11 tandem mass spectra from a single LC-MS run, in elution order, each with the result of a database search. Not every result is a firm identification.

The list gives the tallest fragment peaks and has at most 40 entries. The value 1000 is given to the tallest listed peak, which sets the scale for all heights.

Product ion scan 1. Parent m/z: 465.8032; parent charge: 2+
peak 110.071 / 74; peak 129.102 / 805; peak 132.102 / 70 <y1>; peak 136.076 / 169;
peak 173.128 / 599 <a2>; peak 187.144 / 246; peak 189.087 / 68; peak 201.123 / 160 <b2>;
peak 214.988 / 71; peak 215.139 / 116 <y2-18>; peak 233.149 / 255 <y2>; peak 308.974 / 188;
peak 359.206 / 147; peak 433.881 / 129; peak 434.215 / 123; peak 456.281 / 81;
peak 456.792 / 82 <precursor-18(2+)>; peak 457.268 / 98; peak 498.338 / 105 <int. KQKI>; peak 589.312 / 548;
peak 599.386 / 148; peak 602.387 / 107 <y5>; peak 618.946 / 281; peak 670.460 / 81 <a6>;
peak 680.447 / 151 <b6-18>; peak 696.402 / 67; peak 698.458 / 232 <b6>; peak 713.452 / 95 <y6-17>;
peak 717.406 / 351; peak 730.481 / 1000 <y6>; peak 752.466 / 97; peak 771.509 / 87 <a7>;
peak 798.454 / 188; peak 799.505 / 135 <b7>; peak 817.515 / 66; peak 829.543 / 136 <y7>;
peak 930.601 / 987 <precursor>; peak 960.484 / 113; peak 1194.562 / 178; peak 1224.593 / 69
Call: TVKQKITL
Match confidence: very strong
Elemental formula: C42H79N11O12; Error: +0.9 ppm; Explained intensity: 51%; Bonds covered: 5 of 7; Protein match: TNF receptor-associated factor 5 (TRAF5, O00463); Location: 351-358; Taxon: Homo sapiens

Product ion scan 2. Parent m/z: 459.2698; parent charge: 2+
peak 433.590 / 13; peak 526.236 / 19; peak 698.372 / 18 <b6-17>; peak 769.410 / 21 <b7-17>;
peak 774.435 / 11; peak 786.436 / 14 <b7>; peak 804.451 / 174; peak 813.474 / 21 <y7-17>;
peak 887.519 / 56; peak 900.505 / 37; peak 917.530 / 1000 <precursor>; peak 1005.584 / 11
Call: SPRFRAAL
Match confidence: weak

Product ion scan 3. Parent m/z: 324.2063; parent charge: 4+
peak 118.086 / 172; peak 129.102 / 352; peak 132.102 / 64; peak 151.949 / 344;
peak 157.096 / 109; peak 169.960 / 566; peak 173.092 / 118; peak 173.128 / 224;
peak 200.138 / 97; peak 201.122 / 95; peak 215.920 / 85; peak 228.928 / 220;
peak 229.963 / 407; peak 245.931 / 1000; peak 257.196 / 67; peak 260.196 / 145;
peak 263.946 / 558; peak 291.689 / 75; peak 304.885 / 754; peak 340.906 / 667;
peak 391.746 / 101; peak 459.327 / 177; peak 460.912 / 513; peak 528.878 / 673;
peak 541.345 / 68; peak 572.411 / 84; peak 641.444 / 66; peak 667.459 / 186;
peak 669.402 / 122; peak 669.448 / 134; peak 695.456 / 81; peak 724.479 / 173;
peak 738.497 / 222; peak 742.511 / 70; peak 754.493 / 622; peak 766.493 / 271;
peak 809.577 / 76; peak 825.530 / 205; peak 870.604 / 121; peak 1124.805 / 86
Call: no peptide assigned

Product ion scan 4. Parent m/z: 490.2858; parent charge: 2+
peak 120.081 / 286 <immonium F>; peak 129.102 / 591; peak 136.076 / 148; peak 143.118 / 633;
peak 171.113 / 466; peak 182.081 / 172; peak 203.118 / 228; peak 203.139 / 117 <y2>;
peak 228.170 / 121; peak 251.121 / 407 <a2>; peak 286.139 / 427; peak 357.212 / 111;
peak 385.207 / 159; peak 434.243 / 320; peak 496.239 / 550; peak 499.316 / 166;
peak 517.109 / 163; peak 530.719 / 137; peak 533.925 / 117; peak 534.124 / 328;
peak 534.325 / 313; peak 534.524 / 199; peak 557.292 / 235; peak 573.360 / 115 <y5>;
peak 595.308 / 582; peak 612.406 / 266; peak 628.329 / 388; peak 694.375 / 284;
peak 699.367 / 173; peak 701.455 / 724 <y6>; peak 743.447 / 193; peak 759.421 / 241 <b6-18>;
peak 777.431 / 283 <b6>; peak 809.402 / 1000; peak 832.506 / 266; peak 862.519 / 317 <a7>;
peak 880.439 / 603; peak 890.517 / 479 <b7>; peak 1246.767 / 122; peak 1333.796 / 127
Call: FMKEKLLA
Match confidence: strong
Elemental formula: C46H78N10O11S; Error: -0.2 ppm; Explained intensity: 24%; Bonds covered: 4 of 7; Protein match: TNF receptor-associated factor 1 (TRAF1, Q13077); Location: 181-188; Taxon: Homo sapiens

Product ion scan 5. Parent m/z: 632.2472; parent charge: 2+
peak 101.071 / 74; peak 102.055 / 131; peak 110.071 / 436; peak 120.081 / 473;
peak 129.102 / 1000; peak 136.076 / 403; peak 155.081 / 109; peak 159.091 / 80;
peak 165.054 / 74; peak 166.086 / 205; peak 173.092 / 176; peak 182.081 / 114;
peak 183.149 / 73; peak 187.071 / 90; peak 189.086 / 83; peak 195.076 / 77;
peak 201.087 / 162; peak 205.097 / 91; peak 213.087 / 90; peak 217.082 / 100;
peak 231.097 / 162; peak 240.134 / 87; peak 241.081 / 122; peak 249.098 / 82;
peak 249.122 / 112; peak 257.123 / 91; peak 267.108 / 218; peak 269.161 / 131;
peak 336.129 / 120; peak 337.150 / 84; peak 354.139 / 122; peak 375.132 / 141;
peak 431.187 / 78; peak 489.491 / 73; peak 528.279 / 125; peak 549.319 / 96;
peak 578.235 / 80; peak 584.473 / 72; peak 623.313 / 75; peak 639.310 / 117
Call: not identified

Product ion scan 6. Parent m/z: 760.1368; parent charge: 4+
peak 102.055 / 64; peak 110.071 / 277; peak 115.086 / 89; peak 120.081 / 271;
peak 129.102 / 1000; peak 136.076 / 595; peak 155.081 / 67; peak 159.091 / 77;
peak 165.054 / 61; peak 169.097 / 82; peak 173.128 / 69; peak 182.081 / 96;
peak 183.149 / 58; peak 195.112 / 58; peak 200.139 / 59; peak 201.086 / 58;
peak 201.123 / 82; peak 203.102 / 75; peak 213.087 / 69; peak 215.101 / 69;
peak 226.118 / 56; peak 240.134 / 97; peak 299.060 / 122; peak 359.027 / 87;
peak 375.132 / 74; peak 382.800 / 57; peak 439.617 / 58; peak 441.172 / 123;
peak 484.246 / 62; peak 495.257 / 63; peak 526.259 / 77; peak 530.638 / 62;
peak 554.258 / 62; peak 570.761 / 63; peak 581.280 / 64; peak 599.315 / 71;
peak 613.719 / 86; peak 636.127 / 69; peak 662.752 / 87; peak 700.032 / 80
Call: unknown

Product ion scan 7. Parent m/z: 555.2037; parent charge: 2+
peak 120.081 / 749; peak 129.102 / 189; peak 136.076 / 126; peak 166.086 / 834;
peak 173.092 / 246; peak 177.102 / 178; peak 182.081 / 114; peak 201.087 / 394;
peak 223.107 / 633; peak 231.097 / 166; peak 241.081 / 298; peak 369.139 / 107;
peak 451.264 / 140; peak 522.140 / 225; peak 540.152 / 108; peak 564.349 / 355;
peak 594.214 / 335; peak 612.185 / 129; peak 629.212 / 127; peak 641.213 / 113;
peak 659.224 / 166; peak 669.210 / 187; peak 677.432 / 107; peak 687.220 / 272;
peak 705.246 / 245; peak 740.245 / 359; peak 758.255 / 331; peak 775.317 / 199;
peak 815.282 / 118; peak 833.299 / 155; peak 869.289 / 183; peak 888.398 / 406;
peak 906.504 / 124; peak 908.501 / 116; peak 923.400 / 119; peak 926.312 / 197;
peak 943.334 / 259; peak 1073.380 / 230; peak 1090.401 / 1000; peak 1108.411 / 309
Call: no confident match

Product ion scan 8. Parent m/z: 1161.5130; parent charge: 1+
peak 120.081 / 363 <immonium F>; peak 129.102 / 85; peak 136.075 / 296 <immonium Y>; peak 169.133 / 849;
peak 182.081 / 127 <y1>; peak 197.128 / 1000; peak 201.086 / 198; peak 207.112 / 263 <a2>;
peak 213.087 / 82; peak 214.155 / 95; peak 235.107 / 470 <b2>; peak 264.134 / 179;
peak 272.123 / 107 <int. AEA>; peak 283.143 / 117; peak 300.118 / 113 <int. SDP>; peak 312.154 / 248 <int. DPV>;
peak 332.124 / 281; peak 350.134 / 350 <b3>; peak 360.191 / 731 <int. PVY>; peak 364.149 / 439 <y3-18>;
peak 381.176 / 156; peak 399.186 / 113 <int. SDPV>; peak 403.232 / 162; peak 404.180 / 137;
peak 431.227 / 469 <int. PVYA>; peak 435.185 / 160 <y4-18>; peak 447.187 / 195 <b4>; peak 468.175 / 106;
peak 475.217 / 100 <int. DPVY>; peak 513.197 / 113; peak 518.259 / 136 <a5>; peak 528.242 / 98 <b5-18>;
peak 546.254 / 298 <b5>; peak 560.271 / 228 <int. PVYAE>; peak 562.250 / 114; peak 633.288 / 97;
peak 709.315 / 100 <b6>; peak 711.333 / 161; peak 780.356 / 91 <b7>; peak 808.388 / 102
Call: FSDPVYAEAY
Match confidence: strong
Elemental formula: C55H72N10O18; Error: +2.7 ppm; Explained intensity: 58%; Bonds covered: 7 of 9; Protein match: Coatomer subunit beta (COPB1, P53618); Location: 722-731; Taxon: Homo sapiens

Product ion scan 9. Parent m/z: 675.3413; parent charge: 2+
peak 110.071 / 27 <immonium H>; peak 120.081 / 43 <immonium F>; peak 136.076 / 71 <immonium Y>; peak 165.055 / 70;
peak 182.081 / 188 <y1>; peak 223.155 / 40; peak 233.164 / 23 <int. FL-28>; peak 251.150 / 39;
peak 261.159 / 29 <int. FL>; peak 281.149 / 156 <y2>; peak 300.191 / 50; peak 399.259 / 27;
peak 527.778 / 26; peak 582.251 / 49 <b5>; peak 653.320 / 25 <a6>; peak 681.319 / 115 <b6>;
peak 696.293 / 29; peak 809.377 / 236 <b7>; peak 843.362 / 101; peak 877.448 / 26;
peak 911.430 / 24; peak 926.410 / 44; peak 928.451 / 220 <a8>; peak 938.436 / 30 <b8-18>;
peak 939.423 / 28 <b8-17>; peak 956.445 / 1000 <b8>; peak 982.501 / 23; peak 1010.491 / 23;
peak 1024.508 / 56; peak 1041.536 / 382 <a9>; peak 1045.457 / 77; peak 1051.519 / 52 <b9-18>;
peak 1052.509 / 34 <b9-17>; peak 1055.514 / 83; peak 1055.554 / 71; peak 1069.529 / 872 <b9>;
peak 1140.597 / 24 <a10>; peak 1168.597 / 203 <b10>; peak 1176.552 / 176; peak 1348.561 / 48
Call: LSDEHVQFLVY
Match confidence: very strong
Elemental formula: C63H92N14O19; Error: +1.3 ppm; Explained intensity: 79%; Bonds covered: 6 of 10; Protein match: Mitogen-activated protein kinase 11 (MAPK11, Q15759); Location: 122-132; Taxon: Homo sapiens

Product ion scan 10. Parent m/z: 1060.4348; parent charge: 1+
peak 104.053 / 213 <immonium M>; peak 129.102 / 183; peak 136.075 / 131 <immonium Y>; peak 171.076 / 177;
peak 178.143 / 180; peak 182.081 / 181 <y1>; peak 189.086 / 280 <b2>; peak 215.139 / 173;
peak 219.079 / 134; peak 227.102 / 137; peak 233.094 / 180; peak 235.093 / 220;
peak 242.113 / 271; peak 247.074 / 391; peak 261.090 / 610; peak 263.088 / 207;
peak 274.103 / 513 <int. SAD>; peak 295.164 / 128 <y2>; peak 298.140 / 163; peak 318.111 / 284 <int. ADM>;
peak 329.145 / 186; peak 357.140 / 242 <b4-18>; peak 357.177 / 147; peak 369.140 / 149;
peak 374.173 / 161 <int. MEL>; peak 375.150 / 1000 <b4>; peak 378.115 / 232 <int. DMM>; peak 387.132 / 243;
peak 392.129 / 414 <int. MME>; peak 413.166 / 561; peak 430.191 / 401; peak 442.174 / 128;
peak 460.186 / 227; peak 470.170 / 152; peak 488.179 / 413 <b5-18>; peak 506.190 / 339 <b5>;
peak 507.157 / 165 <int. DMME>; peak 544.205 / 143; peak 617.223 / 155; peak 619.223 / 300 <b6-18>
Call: TSADMMELY
Match confidence: strong
Elemental formula: C44H69N9O17S2; Error: +2.1 ppm; Explained intensity: 48%; Bonds covered: 5 of 8; Protein match: Serpin B10 (SERPINB10, P48595); Location: 277-285; Taxon: Homo sapiens

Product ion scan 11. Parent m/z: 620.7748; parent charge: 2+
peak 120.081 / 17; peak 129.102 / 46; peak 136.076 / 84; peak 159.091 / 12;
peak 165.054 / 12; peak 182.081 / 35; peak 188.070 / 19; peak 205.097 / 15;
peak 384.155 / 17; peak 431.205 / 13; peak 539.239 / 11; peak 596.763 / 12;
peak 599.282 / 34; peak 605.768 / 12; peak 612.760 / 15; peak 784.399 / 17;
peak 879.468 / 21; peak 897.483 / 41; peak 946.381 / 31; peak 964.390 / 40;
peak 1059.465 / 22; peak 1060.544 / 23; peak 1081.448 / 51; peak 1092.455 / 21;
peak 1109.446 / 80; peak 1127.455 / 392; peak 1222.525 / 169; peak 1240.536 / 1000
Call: not identified

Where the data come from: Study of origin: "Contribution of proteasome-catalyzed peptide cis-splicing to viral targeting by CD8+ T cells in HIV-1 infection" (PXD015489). The material is from Homo sapiens. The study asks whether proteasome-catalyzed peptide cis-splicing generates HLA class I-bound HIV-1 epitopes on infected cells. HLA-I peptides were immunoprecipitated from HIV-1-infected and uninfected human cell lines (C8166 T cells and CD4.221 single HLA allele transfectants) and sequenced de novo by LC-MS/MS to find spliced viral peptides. Cells lysed, HLA-I complexes immunoprecipitated with W6/32, peptides acid-eluted, RP-HPLC fractionated (odd/even pools without beta2-microglobulin), label-free LC-MS/MS on Orbitrap Fusion Lumos with de novo sequencing. Experimental condition: strain: C8166; material: T cell line cells; treatment: uninfected; extract: HLA class I-bound peptides (W6/32 immunoprecipitation). No protease was used to prepare these peptides. Spectra from Orbitrap Fusion Lumos.